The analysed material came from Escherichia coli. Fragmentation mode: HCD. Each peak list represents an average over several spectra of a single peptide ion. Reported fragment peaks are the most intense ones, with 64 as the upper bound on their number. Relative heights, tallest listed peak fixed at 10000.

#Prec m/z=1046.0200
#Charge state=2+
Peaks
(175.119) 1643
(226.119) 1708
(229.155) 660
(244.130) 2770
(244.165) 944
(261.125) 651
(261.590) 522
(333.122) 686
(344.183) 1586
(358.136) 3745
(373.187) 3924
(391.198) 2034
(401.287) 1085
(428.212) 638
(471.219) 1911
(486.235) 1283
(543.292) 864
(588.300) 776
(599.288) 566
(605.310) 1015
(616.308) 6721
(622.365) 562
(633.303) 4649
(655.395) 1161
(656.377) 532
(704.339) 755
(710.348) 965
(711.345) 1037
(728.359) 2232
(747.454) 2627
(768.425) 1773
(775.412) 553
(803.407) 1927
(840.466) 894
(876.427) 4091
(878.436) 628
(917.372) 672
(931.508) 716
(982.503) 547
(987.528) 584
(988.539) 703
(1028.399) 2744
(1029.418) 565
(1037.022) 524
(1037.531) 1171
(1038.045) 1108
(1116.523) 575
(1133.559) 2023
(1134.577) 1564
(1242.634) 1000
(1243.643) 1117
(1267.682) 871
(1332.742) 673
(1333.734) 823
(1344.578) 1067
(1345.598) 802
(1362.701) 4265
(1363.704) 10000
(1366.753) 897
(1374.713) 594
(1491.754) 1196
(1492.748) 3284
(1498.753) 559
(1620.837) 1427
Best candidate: TC[Carbamidomethyl]AFIDAEHALDPIYARK [60%]
Fragment ions: 333.122 b3+; 747.454 y6+; 1037.022 parent-H2O++; 1037.531 parent-NH3++; 1038.045 parent-NH3++ iso1; 1344.578 b12+; 1345.598 b12+ iso1; 1366.753 y12-NH3+; 1498.753 y13+